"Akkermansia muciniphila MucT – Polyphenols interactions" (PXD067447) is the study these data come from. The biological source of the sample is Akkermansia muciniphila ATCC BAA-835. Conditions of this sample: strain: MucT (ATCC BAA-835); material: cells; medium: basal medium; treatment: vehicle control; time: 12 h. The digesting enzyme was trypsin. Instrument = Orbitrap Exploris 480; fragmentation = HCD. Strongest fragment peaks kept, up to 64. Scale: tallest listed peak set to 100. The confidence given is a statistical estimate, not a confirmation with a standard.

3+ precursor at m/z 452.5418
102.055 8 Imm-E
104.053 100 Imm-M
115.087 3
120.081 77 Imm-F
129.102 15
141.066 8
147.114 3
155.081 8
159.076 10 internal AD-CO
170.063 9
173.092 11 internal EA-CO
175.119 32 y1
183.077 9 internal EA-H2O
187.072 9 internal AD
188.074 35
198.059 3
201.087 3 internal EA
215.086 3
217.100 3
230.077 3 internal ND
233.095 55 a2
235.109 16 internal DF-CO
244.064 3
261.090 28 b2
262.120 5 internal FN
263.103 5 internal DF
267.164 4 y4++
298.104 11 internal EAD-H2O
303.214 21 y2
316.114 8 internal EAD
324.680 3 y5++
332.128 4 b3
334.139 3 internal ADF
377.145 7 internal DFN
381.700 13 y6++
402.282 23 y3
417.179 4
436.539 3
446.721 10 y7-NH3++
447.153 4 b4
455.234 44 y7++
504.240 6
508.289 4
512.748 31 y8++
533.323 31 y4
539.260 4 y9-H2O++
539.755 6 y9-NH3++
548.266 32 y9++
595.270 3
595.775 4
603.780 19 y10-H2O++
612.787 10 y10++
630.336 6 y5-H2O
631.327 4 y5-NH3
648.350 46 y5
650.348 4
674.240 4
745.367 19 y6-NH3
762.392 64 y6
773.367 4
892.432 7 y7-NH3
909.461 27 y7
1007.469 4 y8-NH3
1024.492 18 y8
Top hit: MEADFNDMVKR
Match probability: 99%
Next best: n/a
Modified residues: none | Formula: C56H90N16O19S2 | Monoisotopic mass: 1354.6010 Da | From protein: Outer membrane chaperone Skp (OmpH) (Amuc_0405, B2UND1) | Protein's organism: Akkermansia muciniphila | Measured neutral mass: 1354.604 Da